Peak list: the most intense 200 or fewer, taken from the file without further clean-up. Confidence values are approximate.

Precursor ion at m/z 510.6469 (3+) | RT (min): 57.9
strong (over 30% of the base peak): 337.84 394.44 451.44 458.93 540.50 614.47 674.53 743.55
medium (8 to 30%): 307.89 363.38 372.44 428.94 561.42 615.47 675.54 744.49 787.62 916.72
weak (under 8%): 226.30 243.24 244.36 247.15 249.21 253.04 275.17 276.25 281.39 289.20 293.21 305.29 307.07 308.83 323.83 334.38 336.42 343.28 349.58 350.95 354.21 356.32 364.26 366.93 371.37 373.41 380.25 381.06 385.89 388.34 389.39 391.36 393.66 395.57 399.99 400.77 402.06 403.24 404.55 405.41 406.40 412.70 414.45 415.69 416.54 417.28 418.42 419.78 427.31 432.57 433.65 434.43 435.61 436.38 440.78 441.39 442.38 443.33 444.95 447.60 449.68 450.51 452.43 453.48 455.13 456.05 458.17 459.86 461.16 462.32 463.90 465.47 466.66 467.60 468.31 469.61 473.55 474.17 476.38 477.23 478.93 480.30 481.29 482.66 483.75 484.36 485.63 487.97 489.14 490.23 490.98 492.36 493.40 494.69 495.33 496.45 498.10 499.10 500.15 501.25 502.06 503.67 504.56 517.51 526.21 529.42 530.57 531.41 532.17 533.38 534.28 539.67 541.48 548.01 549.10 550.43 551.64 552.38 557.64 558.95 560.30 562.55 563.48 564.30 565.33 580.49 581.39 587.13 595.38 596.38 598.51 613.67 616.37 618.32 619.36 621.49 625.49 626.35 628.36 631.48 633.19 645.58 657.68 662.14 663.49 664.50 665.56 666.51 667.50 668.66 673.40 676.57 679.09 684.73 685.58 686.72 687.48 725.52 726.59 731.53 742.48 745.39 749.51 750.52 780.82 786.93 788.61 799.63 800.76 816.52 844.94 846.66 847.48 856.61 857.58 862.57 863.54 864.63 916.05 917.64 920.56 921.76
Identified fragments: 451.44 y1, 614.47 y2, 307.89 y2(2+), 743.55 y3, 372.44 y3(2+), 856.61 y4, 428.94 y4(2+), 561.42 b2, 674.53 b3, 337.84 b3(2+), 787.62 b4, 394.44 b4(2+), 916.72 b5, 458.93 b5(2+), 540.50 b6(2+), 725.52 y3-18, 452.43 y1+i, 562.55 b2+i, 615.47 y2+i, 675.54 b3+i, 726.59 y3-18+i, 744.49 y3+i, 788.61 b4+i, 857.58 y4+i, 917.64 b5+i
First choice: (tmtpro)-QQLLEYK(tmtpro) [99%]
Mods: a TMTpro tag on the N-terminus and a TMTpro tag on K7
Molecular formula: C58[13C]14H118N12[15N]4O19
Calculated mass: 1528.9110 Da
Mass error: +5.1 ppm
Explained intensity: 68%
Backbone bonds with an ion: 5 of 6
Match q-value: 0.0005
Observed mass: 1528.919 Da
Residues the ladder does not order: Q1-Q2

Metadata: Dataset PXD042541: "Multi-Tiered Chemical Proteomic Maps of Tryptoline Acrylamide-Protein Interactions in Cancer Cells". The sample analysed here came from Homo sapiens. The study maps protein targets of stereochemically defined, alkyne-tagged tryptoline acrylamide electrophiles (stereoprobes) in human cancer cells. It combines protein-directed and cysteine-directed activity-based protein profiling of compound-treated cells. Each run appears to combine several compound treatments in one multiplexed sample. Sample details: strain: Ramos; material: cells. Protease used: trypsin. The peptide ions were fragmented by CID. The fragment scans are low resolution (about ±0.5 m/z).